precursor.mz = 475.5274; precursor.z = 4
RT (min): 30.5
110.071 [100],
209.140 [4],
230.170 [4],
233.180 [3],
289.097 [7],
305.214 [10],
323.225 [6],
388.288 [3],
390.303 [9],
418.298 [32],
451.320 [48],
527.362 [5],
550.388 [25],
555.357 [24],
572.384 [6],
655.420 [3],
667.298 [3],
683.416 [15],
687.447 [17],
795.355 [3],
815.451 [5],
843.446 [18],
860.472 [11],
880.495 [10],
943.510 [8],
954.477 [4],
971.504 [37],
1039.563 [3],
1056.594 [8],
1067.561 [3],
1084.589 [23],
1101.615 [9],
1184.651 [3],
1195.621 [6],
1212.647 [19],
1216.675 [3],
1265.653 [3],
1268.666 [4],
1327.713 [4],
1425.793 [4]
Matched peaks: 110.07 = imm. H | 451.32 = y1 | 971.50 = b5 | 418.30 = b1 | 550.39 = y2 | 555.36 = b2 | 1084.59 = b6 | 1212.65 = b7 | 843.45 = b4 | 687.45 = y3 | 683.42 = b3 | 305.21 = whole tag | 390.30 = a1 | 943.51 = a5 | 1056.59 = a6 | 289.10 = internal-QC[Carbamidomethyl] | 1195.62 = b7-NH3 | 815.45 = a4 | 527.36 = a2 | 954.48 = b5-NH3 | 1327.71 = y8-NH3 | 1067.56 = b6-NH3 | 655.42 = a3 | 1184.65 = a7 | 1216.68 = y7
Proposed peptide: [TMTpro]-IHQC[Carbamidomethyl]QLQHVK[TMTpro]
ID confidence: 99%
Modifications: a TMTpro tag on the N-terminus, carbamidomethylation on C4 and a TMTpro tag on K10
Elemental formula: C71[13C]14H141N21[15N]4O21S
Mass error: -0.0 ppm
Matched intensity: 86%
Bonds covered: 9 of 9
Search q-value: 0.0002
Protein match: A-kinase anchoring protein 9 (Akap9, A0A0G2K548)
Observed mass: 1898.080 Da
Residues the ladder does not order: none

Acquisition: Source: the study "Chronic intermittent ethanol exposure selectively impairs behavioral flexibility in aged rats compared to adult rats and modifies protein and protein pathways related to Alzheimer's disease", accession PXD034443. The sample material stems from Rattus norvegicus. Recorded for this sample: material: hippocampus; time: aged (70 weeks old at start); tmt mix: ethanol gavage and water gavage rats; fraction: 10. Digested with trypsin. Instrument of acquisition: Q Exactive HF.